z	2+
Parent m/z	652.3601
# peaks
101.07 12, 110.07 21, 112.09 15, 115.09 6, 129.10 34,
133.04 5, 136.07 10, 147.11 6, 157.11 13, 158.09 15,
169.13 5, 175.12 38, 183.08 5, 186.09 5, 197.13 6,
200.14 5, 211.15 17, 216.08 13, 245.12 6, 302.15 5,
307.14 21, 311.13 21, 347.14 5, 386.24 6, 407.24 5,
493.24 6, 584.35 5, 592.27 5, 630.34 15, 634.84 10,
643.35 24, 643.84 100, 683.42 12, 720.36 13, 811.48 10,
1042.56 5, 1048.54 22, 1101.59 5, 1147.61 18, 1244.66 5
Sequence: RVLNTVQSSGSR (99%)
PTMs: none
Formula: C52H94N20O19
Precursor mass error: +4.0 ppm
Explained intensity: 58%
Bonds covered: 7 of 11
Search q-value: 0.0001
Ions assigned:
mz,ion
101.07,imm. Q
112.09,imm. R-NH3
157.11,y_1-H2O
158.09,y_1-NH3
175.12,y_1
245.12,y_2-NH3
302.15,y_3-NH3
493.24,y_5
584.35,b_5
643.35,prec-H2O²⁺
643.84,prec-NH3²⁺
683.42,b_6
720.36,y_7
811.48,b_7
1042.56,b_10
1048.54,y_10
1147.61,y_11

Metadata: Species of origin: Neurospora crassa. Experimental condition: strain: FGSC 2489; genotype: wild type; medium: Vogel's salts, pre-grown on 2% sucrose; treatment: glucomannodextrins; dose: 2 mM; time: 2 minute. Digested with trypsin. For these measurements the instrument was Q Exactive.